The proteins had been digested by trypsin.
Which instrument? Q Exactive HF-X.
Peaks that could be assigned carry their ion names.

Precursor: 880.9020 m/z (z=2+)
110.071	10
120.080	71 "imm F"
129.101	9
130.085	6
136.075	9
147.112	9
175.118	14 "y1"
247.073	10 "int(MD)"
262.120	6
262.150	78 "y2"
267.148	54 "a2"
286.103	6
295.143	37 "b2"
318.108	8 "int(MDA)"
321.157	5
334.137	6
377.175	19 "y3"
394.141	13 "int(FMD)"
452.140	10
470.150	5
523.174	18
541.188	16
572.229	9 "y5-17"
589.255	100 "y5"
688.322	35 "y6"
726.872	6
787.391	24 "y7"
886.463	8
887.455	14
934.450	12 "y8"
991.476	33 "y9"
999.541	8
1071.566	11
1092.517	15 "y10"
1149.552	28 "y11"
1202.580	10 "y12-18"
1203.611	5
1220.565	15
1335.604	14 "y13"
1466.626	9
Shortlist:
1) FFMDAGTGFVVPDDSR - 99%
Molecular formula: C79H113N19O25S; Calculated mass: 1759.7876 Da; Error: +1.1 ppm; Matched intensity: 75%; Backbone bonds with an ion: 12 of 15; Neutral mass: 1759.789 Da; Residues whose order the peaks leave open: D4-A5, P12-D13